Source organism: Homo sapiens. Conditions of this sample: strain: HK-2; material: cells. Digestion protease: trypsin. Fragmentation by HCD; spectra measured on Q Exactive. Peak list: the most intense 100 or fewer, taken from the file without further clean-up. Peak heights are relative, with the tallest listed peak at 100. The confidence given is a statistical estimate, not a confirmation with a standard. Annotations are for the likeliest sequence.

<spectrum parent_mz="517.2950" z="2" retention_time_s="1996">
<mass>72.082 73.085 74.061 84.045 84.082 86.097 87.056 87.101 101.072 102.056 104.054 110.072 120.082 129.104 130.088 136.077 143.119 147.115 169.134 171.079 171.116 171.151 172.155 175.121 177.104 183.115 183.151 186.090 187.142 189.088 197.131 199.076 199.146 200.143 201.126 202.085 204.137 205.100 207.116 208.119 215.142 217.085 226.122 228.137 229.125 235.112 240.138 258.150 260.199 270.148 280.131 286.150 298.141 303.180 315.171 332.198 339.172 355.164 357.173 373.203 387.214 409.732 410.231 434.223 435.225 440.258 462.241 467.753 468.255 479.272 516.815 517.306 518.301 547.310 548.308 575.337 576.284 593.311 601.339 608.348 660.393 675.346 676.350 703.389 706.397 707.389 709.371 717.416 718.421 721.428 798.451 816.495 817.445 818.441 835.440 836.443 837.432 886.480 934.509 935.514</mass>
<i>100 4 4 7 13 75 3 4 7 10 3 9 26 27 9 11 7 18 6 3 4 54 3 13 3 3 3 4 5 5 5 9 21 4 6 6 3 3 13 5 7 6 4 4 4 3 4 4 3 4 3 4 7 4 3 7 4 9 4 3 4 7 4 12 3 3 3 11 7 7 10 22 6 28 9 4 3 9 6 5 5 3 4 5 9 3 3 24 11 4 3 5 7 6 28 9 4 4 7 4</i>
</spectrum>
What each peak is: 147.12: y(1)+ | 332.20: y(3)+ | 479.27: y(4)+ | 240.14: y(4)++ | 593.31: y(5)+ | 706.40: y(6)+ | 835.44: y(7)+ | 934.51: y(8)+ | 467.75: y(8)++ | 199.15: b(2)+ | 129.10: y(1)-H2O+ | 130.09: y(1)-NH3+ | 258.15: y(2)-NH3+ | 315.17: y(3)-NH3+ | 462.24: y(4)-NH3+ | 576.28: y(5)-NH3+ | 171.15: a(2)+ | 177.10: internal FG-CO | 186.09: internal GQ | 200.14: internal LN-CO | 205.10: internal FG | 228.14: internal LN | 72.08: immonium V | 84.05: immonium E-H2O | 84.08: immonium K-NH3 | 86.10: immonium L/I | 87.06: immonium N | 101.07: immonium Q | 102.06: immonium E | 120.08: immonium F | 73.09: immonium V isotope | 87.10: immonium L/I isotope | 172.16: a(2)+ isotope | 468.26: y(8)++ isotope | 836.44: y(7)+ isotope | 935.51: y(8)+ isotope
ID: VVELNFGQK
Estimated confidence: 0.99
PTMs: none | Precursor mass error: +14.5 ppm | Matched intensity: 56% | Bond coverage: 7 of 8 | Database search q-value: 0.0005 | Observed mass: 1032.575 Da | Cleavage: one end was not made by the enzyme | Residues the ladder does not order: G7-Q8